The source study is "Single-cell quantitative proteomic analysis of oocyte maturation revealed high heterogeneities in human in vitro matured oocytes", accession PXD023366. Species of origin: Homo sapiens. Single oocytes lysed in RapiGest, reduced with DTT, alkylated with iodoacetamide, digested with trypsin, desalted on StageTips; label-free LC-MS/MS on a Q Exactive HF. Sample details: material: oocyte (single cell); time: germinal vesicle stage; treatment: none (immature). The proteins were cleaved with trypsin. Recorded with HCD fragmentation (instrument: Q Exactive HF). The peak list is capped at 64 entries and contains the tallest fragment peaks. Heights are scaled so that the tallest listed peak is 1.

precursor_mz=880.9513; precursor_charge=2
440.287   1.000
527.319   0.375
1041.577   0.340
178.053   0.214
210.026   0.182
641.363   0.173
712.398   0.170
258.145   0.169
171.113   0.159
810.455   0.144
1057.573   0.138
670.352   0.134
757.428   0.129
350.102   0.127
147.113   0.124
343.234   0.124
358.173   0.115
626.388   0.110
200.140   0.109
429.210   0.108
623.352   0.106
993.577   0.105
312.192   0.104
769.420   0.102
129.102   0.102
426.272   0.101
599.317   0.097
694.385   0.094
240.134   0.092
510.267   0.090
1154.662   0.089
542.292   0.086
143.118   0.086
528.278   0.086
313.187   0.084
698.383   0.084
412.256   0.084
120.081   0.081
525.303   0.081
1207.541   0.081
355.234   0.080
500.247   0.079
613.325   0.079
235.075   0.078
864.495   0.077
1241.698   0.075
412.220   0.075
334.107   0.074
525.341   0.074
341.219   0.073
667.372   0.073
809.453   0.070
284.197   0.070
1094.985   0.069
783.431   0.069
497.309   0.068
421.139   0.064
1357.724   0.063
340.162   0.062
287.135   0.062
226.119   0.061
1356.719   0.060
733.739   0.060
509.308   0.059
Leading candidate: VASM(+15.99)DSIGNLMVSPPVK (99%)
PTMs: oxidation on M4; Molecular formula: C75H129N19O25S2; Precursor error: +1.8 ppm; Cleavages seen: 12 of 16; From protein: Inactive protein-arginine deiminase type-6 (PADI6, Q6TGC4); Residues whose order the peaks leave open: V1-A2, G8-L10, P15-V16
Identified fragments:
440.287   1.000 (y4+)
527.319   0.375 (y5+)
1041.577   0.340 (y10+)
178.053   0.214 (unknown)
210.026   0.182 (unknown)
641.363   0.173 (unknown)
712.398   0.170 (unknown)
258.145   0.169 (b3+)
171.113   0.159 (b2+)
810.455   0.144 (unknown)
1057.573   0.138 (unknown)
670.352   0.134 (y13-NH3++)
757.428   0.129 (y7+)
350.102   0.127 (internal SM(+15.99)D)
147.113   0.124 (y1+)
343.234   0.124 (y3+)
358.173   0.115 (unknown)
626.388   0.110 (y6+)
200.140   0.109 (unknown)
429.210   0.108 (unknown)
623.352   0.106 (unknown)
993.577   0.105 (unknown)
312.192   0.104 (unknown)
769.420   0.102 (unknown)
129.102   0.102 (y1-H2O+)
426.272   0.101 (unknown)
599.317   0.097 (unknown)
694.385   0.094 (unknown)
240.134   0.092 (b3-H2O+)
510.267   0.090 (unknown)
1154.662   0.089 (y11+)
542.292   0.086 (unknown)
143.118   0.086 (a2+)
528.278   0.086 (unknown)
313.187   0.084 (unknown)
698.383   0.084 (unknown)
412.256   0.084 (unknown)
120.081   0.081 (unknown)
525.303   0.081 (unknown)
1207.541   0.081 (unknown)
355.234   0.080 (unknown)
500.247   0.079 (unknown)
613.325   0.079 (unknown)
235.075   0.078 (internal SM(+15.99))
864.495   0.077 (unknown)
1241.698   0.075 (y12+)
412.220   0.075 (unknown)
334.107   0.074 (unknown)
525.341   0.074 (unknown)
341.219   0.073 (unknown)
667.372   0.073 (unknown)
809.453   0.070 (unknown)
284.197   0.070 (unknown)
1094.985   0.069 (unknown)
783.431   0.069 (unknown)
497.309   0.068 (unknown)
421.139   0.064 (internal ASM(+15.99)D)
1357.724   0.063 (y13+ isotope)
340.162   0.062 (unknown)
287.135   0.062 (unknown)
226.119   0.061 (unknown)
1356.719   0.060 (y13+)
733.739   0.060 (unknown)
509.308   0.059 (y5-H2O+)